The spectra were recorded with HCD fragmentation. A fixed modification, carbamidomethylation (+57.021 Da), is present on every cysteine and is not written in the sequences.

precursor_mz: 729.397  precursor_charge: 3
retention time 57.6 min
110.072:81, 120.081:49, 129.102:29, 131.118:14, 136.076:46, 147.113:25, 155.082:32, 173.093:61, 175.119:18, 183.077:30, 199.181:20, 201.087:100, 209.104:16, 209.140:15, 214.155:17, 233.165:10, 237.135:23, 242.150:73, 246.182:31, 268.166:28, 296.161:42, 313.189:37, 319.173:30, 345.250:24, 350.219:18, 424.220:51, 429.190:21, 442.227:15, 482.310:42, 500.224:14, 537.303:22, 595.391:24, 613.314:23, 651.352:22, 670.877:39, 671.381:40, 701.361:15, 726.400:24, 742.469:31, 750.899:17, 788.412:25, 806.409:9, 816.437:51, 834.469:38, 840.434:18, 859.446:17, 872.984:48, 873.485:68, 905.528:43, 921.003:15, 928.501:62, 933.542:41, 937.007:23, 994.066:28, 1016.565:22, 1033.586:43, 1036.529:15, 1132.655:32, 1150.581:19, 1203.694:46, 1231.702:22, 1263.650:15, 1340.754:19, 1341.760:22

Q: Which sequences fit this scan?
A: EALQLYQHAVQYFLHVVK
Estimated confidence: 0.99

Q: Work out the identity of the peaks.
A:
- 110.072: imm H
- 120.081: imm F
- 129.102: y1-H2O
- 136.076: imm Y
- 147.113: y1
- 173.093: a2
- 183.077: b2-H2O
- 201.087: b2
- 209.104: internal HA
- 209.140: internal HV-CO
- 214.155: internal LQ-CO
- 237.135: internal HV
- 242.150: internal LQ
- 246.182: y2
- 296.161: b3-H2O
- 313.189: internal ALQ
- 345.250: y3
- 350.219: internal LHV
- 424.220: b4-H2O
- 429.190: internal YQH
- 442.227: b4
- 482.310: y4
- 500.224: internal YQHA
- 537.303: b5-H2O
- 595.391: y5
- 670.877: y11²⁺
- 671.381: y11²⁺ iso1
- 726.400: y12-NH3²⁺
- 742.469: y6
- 816.437: y13²⁺
- 872.984: y14²⁺
- 873.485: y14²⁺ iso1
- 905.528: y7
- 928.501: y15-NH3²⁺
- 937.007: y15²⁺
- 1016.565: y8-NH3
- 1033.586: y8
- 1036.529: b9-H2O
- 1132.655: y9
- 1203.694: y10
- 1263.650: b11-H2O
- 1340.754: y11
- 1341.760: y11 iso1

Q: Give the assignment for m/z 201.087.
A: m/z 201.087 represents b2, namely the first 2 residues (EA), charge 1+.